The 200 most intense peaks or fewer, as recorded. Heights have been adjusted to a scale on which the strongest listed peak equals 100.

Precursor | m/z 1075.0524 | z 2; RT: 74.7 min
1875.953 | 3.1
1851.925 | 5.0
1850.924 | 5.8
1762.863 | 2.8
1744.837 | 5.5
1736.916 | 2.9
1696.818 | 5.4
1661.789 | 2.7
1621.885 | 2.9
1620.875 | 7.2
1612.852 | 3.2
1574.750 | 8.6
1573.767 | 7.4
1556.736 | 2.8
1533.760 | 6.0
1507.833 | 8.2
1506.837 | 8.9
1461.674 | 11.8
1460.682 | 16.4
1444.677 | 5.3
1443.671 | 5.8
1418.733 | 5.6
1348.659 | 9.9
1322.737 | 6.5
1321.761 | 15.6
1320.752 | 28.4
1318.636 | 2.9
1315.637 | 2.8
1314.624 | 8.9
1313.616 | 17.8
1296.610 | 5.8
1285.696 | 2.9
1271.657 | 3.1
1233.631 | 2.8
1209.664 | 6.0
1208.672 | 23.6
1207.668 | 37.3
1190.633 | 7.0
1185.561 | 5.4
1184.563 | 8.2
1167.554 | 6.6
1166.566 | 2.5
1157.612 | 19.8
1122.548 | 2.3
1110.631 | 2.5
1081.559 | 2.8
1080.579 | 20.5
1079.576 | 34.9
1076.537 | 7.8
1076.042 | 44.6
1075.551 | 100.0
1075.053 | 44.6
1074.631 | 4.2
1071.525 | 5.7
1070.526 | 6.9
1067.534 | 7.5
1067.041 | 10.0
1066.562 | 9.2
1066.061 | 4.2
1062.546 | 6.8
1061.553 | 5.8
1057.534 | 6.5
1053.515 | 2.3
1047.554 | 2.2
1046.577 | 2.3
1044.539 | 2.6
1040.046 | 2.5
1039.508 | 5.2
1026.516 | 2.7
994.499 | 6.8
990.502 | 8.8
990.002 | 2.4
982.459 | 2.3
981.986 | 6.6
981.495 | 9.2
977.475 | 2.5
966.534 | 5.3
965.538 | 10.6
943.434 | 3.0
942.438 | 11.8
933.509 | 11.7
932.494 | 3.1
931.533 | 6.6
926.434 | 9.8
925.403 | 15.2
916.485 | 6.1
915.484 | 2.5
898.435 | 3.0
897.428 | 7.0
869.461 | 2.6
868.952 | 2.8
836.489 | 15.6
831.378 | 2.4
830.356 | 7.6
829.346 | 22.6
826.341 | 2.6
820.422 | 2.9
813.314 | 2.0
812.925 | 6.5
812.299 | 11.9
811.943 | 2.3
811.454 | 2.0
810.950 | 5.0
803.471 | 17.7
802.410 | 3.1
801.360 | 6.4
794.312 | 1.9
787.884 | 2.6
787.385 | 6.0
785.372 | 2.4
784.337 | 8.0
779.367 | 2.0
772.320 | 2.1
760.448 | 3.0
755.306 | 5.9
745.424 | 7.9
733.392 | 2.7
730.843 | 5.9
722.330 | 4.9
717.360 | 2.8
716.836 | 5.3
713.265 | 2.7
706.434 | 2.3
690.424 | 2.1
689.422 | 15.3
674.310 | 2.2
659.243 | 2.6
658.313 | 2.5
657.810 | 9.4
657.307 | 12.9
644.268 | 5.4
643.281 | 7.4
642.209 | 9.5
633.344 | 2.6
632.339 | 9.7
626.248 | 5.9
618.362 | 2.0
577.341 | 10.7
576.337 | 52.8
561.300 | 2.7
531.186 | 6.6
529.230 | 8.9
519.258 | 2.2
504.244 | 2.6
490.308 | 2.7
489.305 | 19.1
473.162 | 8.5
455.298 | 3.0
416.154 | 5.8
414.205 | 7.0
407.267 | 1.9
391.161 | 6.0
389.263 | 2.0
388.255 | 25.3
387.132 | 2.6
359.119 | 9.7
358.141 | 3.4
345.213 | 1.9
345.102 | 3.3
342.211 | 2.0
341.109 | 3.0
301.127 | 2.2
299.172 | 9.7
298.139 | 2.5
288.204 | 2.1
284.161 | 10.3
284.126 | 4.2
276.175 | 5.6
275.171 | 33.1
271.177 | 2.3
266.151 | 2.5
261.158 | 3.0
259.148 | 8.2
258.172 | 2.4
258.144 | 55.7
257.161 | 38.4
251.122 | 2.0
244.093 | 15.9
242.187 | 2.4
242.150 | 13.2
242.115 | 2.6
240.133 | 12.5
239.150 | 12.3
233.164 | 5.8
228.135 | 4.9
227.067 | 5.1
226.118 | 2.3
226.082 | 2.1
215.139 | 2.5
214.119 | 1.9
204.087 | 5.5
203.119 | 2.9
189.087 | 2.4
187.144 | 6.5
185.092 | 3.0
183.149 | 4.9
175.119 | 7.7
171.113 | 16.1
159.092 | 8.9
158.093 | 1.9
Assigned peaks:
275.171 → y2 +QK
388.255 → y3 +I
489.305 → y4 +T
576.337 → y5 +S
689.422 → y6 +I
836.489 → y7 +F
965.538 → y8 +E
1079.576 → y9 +N
1207.668 → y10 +K
1320.752 → y11 +L
1506.837 → y12 +W
1620.875 → y13 +N
810.950 → y13^2
1850.924 → y15 +DD
990.002 → y16^2 +Q
171.113 → b2 +AV
299.172 → b3 +Q
414.205 → b4 +D
529.230 → b5 +D
829.346 → b7 +NW
942.438 → b8 +L
1070.526 → b9 +K
1184.563 → b10 +N
1313.616 → b11 +E
657.307 → b11^2
1460.682 → b12 +F
730.843 → b12^2
1573.767 → b13 +I
787.385 → b13^2
257.161 → y2-H2O
258.144 → y2-NH3
1061.553 → y9-H2O
1062.546 → y9-NH3
1190.633 → y10-NH3
981.495 → y16-NH3^2
626.248 → b6-NH3
925.403 → b8-NH3
1053.515 → b9-NH3
1166.566 → b10-H2O
1167.554 → b10-NH3
1443.671 → b12-NH3
722.330 → b12-NH3^2
1556.736 → b13-NH3
1744.837 → b15-NH3
271.177 → a3
1075.053 → precursor^2
187.144 → internal TI-CO
189.087 → internal ST
215.139 → internal TI
228.135 → internal VQ
233.164 → internal FI-CO
242.150 → internal IQ
242.187 → internal LK
244.093 → internal QD
261.158 → internal FI
345.102 → internal DDN
359.119 → internal QDD
391.161 → internal NEF
416.154 → internal DNW
473.162 → internal QDDN
504.244 → internal NEFI
519.258 → internal KNEF
531.186 → internal DDNW
159.092 → imm(W)
259.148 → y2-NH3+i
276.175 → y2+i
490.308 → y4+i
577.341 → y5+i
657.810 → b11^2+i
658.313 → b11^2+2i
690.424 → y6+i
787.884 → b13^2+i
811.454 → y13^2+i
830.356 → b7+i
943.434 → b8+i
966.534 → y8+i
1071.525 → b9+i
1075.551 → precursor^2+i
1080.579 → y9+i
1185.561 → b10+i
1208.672 → y10+i
1314.624 → b11+i
1315.637 → b11+2i
1321.761 → y11+i
1444.677 → b12-NH3+i
1461.674 → b12+i
1507.833 → y12+i
1621.885 → y13+i
1851.925 → y15+i
Top candidate: AVQDDNWLKNEFISTIQK 0.99
Chemical formula: C96H149N25O31
Precursor error: +2.4 ppm
Matched intensity: 65%
Cleavages seen: 15 of 17
Order taken from the database: A1-V2, Q17-K18

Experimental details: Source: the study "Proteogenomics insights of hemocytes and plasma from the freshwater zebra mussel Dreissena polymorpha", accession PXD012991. The sample was obtained from Dreissena polymorpha. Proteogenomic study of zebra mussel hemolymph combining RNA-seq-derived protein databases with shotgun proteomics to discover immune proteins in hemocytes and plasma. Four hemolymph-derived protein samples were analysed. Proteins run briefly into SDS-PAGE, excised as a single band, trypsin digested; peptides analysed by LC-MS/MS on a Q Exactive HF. The proteins underwent trypsin digestion.